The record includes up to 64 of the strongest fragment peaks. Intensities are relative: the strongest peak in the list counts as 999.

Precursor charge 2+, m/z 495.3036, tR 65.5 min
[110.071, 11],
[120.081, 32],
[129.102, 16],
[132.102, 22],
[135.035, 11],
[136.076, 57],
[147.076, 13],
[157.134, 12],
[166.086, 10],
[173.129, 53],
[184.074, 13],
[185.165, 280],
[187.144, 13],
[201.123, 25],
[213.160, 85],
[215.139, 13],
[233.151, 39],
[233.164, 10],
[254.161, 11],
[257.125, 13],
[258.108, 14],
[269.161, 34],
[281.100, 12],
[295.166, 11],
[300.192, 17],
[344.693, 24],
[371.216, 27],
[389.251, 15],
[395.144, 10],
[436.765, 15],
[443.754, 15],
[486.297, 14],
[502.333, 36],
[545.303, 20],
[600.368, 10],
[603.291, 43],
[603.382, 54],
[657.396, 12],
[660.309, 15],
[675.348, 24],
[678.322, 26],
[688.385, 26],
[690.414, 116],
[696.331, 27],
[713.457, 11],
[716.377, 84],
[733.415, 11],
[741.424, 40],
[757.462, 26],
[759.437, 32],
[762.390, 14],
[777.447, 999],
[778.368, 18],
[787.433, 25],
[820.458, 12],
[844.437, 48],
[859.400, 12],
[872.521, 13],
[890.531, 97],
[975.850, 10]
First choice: VLSSTLRTL - 99%
Molecular formula: C43H80N12O14; Calculated monoisotopic mass: 988.5917 Da; Mass error: +1.0 ppm; Intensity explained: 69%; Taxon: Homo sapiens; Neutral mass: 988.593 Da
What each peak is: 132.102: y1, 173.129: internal LS-CO, 185.165: a2, 201.123: internal LS, 213.160: b2, 215.139: y2-H2O, 233.151: y2, 300.192: b3, 389.251: y3, 436.765: y8-H2O²⁺, 486.297: precursor-H2O²⁺, 502.333: y4, 603.382: y5, 690.414: y6, 757.462: b7, 759.437: y7-H2O, 777.447: y7, 872.521: y8-H2O, 890.531: y8

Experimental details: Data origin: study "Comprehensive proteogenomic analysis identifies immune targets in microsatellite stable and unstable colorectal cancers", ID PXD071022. The sample analysed here came from Homo sapiens. Conditions of this sample: material: primary tumor tissue (colon); clinical group: colorectal adenocarcinoma; extract: HLA class I peptides (W6/32 immunoprecipitation). Enzyme: none (no digestion step). The experiment used Orbitrap Ascend as its mass spectrometer.